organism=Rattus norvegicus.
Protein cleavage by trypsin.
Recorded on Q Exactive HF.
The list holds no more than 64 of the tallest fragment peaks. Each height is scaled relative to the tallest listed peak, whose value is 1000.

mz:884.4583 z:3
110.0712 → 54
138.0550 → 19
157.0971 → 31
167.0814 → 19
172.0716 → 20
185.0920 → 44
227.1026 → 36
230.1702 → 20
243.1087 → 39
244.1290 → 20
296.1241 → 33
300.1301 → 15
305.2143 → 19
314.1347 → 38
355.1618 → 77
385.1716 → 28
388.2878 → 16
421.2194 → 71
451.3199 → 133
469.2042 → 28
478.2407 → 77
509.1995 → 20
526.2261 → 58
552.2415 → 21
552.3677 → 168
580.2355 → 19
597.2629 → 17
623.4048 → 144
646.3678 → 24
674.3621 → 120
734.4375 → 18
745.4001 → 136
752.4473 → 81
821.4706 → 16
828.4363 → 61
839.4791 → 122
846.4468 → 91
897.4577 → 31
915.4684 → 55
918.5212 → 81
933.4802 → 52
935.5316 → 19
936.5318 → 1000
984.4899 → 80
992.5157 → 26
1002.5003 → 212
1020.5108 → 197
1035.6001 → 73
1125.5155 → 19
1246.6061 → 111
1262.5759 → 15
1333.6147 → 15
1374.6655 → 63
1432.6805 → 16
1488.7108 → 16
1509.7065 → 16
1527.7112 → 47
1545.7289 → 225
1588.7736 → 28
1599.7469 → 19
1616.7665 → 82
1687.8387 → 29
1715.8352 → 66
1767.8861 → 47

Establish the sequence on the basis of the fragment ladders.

The neutral mass is 2650.353 Da for the 3+ precursor at m/z 884.4583.

y series, read from the C-terminus, beginning at water plus a proton (19.018):
y1 451.3199: +432.3021 = K(+304.21)
y2 552.3677: +101.0478 = T
y3 623.4048: +71.0371 = A
y4 752.4473: +129.0425 = E
y5 839.4791: +87.0318 = S
y6 936.5318: +97.0527 = P
y7 1035.6001: +99.0683 = V
Delta mass, final y ion to intact peptide (MH+): 1615.76 = an unread stretch

b series, N-terminal residue first, counted from a proton (1.007):
b 421.2194: +420.2121 = an unread stretch
b 478.2407: +57.0213 = G
b 674.3621: +196.1214 = a gap that fits P + V (order open)
b 745.4001: +71.0380 = A
b 846.4468: +101.0467 = T
b 933.4802: +87.0334 = S
b 1020.5108: +87.0306 = S
b 1246.6061: +226.0953 = a gap that fits E + P (order open)
b 1374.6655: +128.0594 = Q
b 1488.7108: +114.0453 = N
b 1545.7289: +57.0181 = G
b 1616.7665: +71.0376 = A
b 1715.8352: +99.0687 = V

These steps get as far as (420.2121 Da)G(196.1214 Da)ATSS(226.0953 Da)QNGAVPSEATK[TMTpro], leaving the gaps open.

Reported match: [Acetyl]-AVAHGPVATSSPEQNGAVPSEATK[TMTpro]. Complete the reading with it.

[Acetyl]-AVAH weighs 420.212, for the gap of 420.2121.
PV weighs 196.121, for the gap of 196.1214.
PE weighs 226.095, for the gap of 226.0953.
The whole peptide comes to 2650.352 Da, against 2650.353 measured.

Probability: 99%
Interpreted peaks: {"936.5318": "y6", "1545.7289": "b16", "1002.5003": "b11-H2O", "1020.5108": "b11", "552.3677": "y2", "623.4048": "y3", "745.4001": "b8", "451.3199": "y1", "839.4791": "y5", "674.3621": "b7", "1246.6061": "b13", "846.4468": "b9", "1616.7665": "b17", "752.4473": "y4", "918.5212": "y6-H2O", "355.1618": "internal PEQ", "478.2407": "b5", "1035.6001": "y7", "421.2194": "b4", "1715.8352": "b18", "1374.6655": "b14", "828.4363": "b9-H2O", "526.2261": "internal PEQNG", "915.4684": "b10-H2O", "110.0712": "immonium H", "933.4802": "b10", "1527.7112": "b16-H2O", "185.0920": "internal SP", "243.1087": "internal QN", "314.1347": "internal SPE", "227.1026": "internal PE", "296.1241": "internal SPE-H2O", "157.0971": "internal SP-CO", "1687.8387": "a18", "1588.7736": "a17", "385.1716": "internal PSEA", "469.2042": "internal PEQN", "992.5157": "a11", "646.3678": "a7", "172.0716": "internal NG", "167.0814": "internal SP-H2O", "305.2143": "cleaved tag", "1599.7469": "b17-NH3", "734.4375": "y4-H2O", "597.2629": "internal PEQNGA", "821.4706": "y5-H2O", "1488.7108": "b15", "300.1301": "internal QNG"}